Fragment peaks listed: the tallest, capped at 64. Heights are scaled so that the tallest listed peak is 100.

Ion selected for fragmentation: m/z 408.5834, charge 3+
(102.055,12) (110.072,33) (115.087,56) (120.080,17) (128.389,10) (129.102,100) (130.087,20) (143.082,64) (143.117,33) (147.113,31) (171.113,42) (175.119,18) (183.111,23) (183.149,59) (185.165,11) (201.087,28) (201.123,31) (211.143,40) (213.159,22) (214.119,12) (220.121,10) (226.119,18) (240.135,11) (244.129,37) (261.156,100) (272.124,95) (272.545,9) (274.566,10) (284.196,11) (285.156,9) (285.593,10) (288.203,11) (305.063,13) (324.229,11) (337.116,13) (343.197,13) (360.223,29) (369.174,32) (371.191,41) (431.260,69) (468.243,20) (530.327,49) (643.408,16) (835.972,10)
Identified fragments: 147.113 = y1; 261.156 = y2; 360.223 = y3; 431.260 = y4; 530.327 = y5; 643.408 = y6; 143.082 = b2; 272.124 = b3; 371.191 = b4; 468.243 = b5; 129.102 = y1-H2O; 130.087 = y1-NH3; 343.197 = y3-NH3; 115.087 = a2; 244.129 = a3; 143.117 = int(VA-CO); 171.113 = int(VA); 183.149 = int(PI-CO); 185.165 = int(IV-CO); 201.087 = int(AE); 211.143 = int(PI); 213.159 = int(IV); 214.119 = int(VN); 284.196 = int(IVA); 285.156 = int(AVN); 324.229 = int(PII); 102.055 = imm E
Best match: AAEVPIIVAVNK - 99%
Matched intensity: 79% | From protein: Translation initiation factor IF-2 (infB, P17889) | Residues: 316-327 | Measured neutral mass: 1222.728 Da | Order not shown by the fragments: none

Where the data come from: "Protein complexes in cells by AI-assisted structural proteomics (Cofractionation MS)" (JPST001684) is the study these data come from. The sample derives from Bacillus subtilis subsp. subtilis str. 168. Recorded for this sample: strain: 168. Digestion was done with trypsin. Data acquired on Q Exactive.